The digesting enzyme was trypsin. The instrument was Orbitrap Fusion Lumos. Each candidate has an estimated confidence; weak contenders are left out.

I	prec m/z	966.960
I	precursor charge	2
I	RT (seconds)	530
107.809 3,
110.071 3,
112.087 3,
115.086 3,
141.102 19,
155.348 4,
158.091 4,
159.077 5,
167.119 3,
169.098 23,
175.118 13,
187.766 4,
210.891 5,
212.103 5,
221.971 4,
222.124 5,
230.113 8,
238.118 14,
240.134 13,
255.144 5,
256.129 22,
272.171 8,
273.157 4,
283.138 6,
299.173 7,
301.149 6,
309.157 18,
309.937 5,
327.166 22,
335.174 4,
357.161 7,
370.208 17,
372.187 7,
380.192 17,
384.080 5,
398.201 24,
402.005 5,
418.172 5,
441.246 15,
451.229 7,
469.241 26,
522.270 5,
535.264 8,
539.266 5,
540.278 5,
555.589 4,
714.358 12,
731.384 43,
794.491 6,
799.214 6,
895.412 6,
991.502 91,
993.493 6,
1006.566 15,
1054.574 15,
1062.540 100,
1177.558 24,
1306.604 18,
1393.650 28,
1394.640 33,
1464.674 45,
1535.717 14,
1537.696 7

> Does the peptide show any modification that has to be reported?
Yes, report carbamidomethylation on C16.

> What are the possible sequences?
#1 APASAAASEDAPYPVC[+57.0215]TVR, confident

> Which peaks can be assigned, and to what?
y1 175.118 | y4 535.264 | y6 731.384 | y8 991.502 | y9 1062.540 | y10 1177.558 | y11 1306.604 | y12 1393.650 | y13 1464.674 | y14 1535.717 | b2 169.098 | b3 240.134 | b4 327.166 | b5 398.201 | b6 469.241 | b7 540.278 | y1-NH3 158.091 | y6-NH3 714.358 | b3-H2O 222.124 | b4-H2O 309.157 | b5-H2O 380.192 | b6-H2O 451.229 | b7-H2O 522.270 | a2 141.102 | a4 299.173 | a5 370.208 | a6 441.246 | internal-AS 159.077 | internal-ASA-H2O 212.103 | internal-ASA 230.113 | internal-PAS-H2O 238.118 | internal-PAS 256.129 | internal-ASAA 301.149 | internal-PVC[+57.0215] 357.161 | Imm-R-NH3 112.087

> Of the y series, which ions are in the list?
y1, y4, y6, y8, y9, y10, y11, y12, y13 and y14.

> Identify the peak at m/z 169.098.
m/z 169.098 is labelled b2, which refers to the first 2 residues (AP), charge 1+.